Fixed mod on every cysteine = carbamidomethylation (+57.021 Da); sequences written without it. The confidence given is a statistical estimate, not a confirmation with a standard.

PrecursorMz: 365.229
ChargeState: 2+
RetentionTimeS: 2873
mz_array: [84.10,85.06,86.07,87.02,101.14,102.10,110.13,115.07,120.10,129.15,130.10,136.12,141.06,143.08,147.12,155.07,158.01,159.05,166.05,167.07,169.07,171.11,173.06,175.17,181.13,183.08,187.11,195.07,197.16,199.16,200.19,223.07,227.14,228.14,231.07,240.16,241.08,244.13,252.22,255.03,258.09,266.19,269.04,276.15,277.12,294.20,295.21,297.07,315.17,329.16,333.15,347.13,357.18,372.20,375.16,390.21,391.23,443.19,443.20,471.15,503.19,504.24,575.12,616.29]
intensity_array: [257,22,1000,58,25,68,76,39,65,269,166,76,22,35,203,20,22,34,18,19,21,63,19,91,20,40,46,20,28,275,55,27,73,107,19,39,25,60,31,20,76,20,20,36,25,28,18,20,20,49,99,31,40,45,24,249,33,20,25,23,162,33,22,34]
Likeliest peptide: LLLGGEK
ID confidence: 99%
PTMs: none
Formula: C33H60N8O10
Calculated mass: 728.4432 Da
Residues whose order the peaks leave open: none
Labelled peaks: y1-H2O 129.15, y1 147.12, a2 199.16, b2 227.14, y2-H2O 258.09, y2 276.15, y3 333.15, y4-H2O 372.20, y4 390.21, y4 iso1 391.23, y5 503.19, y5 iso1 504.24, y6 616.29

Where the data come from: The biological source of the sample is Escherichia coli. The sample: material: cells. Proteolytic enzyme: trypsin. Instrument | Orbitrap Fusion Lumos. MS2 resolution: low (0.5 m/z tolerance).